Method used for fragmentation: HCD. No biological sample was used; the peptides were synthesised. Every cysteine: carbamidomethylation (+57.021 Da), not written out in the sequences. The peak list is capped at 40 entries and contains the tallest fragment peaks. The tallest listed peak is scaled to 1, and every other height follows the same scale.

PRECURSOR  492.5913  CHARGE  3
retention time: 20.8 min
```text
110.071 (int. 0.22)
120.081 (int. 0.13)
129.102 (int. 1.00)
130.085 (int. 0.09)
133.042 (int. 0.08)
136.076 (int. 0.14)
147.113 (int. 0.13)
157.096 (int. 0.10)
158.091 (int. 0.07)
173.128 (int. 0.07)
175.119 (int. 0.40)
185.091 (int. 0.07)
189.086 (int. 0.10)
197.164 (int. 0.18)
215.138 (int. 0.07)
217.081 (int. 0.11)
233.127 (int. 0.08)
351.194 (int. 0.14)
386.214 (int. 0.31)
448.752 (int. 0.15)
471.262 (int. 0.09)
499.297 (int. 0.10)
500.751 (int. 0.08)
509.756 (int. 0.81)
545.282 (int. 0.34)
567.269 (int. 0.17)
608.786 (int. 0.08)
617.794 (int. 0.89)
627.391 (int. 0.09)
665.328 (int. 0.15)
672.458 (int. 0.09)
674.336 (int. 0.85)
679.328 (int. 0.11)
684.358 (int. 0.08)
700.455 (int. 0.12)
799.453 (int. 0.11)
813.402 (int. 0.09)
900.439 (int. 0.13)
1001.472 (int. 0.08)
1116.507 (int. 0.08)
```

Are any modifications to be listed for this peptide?
The answer is no.

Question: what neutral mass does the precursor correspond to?
1474.752 Da, which is the difference m/z − 1.00728 multiplied by 3.

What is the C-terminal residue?
The residue is arginine (R).

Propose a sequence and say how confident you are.
1. KLTDTSERPSWR (prob. 0.99)

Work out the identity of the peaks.
157.096: internal PS-CO
158.091: y1-NH3
175.119: y1
185.091: internal PS
189.086: internal TS
215.138: internal LT
217.081: internal TD
351.194: y5^2
500.751: y8-H2O^2
509.756: y8^2
545.282: y4
567.269: y9^2
608.786: y10-H2O^2
617.794: y10^2
665.328: y11-H2O^2
674.336: y11^2
684.358: y5-NH3
813.402: y6-NH3
900.439: y7-NH3
1001.472: y8-NH3
1116.507: y9-NH3

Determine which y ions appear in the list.
y1, y4, y5, y8, y9, y10 and y11.

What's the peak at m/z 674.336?
The signal at m/z 674.336 corresponds to y11^2, namely the last 11 residues (LTDTSERPSWR), charge 2+.